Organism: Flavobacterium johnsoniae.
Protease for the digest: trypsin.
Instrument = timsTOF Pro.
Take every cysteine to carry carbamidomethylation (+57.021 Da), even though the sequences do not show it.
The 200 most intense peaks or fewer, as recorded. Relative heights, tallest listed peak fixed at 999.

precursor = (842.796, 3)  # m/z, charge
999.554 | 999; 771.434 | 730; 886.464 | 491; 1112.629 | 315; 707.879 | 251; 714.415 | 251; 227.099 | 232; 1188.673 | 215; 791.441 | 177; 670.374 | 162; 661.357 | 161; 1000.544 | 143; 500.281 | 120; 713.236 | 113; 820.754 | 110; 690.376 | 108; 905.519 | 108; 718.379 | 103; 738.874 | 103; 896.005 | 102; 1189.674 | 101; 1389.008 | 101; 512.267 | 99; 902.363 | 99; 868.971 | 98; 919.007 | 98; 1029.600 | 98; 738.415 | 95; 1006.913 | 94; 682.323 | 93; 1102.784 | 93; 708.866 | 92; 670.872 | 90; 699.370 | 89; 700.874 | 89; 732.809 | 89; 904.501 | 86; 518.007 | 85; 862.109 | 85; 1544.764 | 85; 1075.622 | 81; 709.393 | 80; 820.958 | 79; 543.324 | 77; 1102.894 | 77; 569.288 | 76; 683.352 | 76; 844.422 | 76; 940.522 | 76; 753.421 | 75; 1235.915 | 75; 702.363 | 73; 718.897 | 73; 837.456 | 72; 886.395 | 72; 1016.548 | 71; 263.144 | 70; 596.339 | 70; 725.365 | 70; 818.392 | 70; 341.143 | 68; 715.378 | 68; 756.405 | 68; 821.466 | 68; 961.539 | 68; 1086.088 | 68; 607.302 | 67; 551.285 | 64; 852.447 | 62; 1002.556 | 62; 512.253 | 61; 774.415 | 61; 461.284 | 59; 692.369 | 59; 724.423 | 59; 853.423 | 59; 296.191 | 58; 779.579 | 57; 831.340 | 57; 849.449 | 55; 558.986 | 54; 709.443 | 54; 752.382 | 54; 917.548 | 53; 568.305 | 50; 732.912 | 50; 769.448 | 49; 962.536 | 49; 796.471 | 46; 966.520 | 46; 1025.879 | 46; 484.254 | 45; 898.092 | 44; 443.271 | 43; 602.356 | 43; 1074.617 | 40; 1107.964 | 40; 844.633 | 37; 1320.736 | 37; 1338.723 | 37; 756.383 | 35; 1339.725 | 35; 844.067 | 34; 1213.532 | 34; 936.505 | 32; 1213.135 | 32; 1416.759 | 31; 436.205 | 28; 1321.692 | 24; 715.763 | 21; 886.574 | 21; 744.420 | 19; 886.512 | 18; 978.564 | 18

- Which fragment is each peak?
  714.415 [y6] | 771.434 [y7] | 886.464 [y8] | 999.554 [y9] | 500.281 [y9^2] | 1112.629 [y10] | 1338.723 [y12] | 919.007 [y17^2] | 461.284 [b4] | 690.376 [b6] | 791.441 [b7] | 904.501 [b8] | 961.539 [b9] | 1074.617 [b10] | 1188.673 [b11] | 753.421 [y7-H2O] | 1320.736 [y12-H2O] | 1321.692 [y12-NH3] | 661.357 [y12-NH3^2] | 718.379 [y13-NH3^2] | 443.271 [b4-H2O] | 774.415 [b7-NH3] | 886.512 [b8-H2O] | 962.536 [b9 isotope] | 1189.674 [b11 isotope] | 1339.725 [y12 isotope]

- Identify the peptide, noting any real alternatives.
  1. VLFTTQTLGLNPEILDGPEIVTR (confidence 85%)
2. other (confidence 15%)